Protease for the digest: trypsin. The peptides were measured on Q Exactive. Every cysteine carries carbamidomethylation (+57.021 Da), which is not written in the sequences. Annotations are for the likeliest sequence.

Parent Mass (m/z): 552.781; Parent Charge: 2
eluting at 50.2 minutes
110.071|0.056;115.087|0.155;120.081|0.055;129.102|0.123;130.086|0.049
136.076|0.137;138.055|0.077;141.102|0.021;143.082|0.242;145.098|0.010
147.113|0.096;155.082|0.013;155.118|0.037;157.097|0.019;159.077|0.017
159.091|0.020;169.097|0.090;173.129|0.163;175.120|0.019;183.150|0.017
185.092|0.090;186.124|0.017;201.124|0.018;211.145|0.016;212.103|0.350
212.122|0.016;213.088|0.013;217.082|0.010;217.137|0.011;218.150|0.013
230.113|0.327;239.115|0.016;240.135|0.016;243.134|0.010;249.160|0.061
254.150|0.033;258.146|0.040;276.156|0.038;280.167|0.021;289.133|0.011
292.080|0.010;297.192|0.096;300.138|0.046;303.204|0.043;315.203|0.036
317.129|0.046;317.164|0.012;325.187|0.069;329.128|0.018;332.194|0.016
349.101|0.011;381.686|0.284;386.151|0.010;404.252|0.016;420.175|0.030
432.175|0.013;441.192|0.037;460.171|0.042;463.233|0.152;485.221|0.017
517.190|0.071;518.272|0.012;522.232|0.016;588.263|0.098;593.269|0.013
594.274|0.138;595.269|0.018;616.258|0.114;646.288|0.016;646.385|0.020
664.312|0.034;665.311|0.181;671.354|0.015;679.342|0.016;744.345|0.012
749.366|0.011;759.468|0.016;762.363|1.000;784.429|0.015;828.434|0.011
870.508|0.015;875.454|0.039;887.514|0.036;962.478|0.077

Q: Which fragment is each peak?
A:
mz,ion
147.113,y1 +K
303.204,y3 +GV
463.233,y4 +C
594.274,y5 +M
665.311,y6 +A
762.363,y7 +P
381.686,y7²⁺
875.454,y8 +L
962.478,y9 +S
143.082,b2 +AA
230.113,b3 +S
129.102,y1-H2O
130.086,y1-NH3
212.103,b3-H2O
325.187,b4-H2O
115.087,a2
141.102,internal PA-CO
157.097,internal GV
159.077,internal AS
169.097,internal PA
173.129,internal SL-CO
183.150,internal LP-CO
201.124,internal SL
211.145,internal LP
292.080,internal MC
300.138,internal PAM
317.129,internal CGV
349.101,internal MCG
460.171,internal PAMC
517.190,internal PAMCG
616.258,internal PAMCGV

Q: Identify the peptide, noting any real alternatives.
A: AASLPAMCGVK
ID confidence: near certain
Likely interfering peptide: HTPEGAALETEWNAK, charge 3, m/z 551.93; its peaks: y2 218.150, b2 239.115, y3 332.194, y4 518.272, b5 522.232, b6 593.269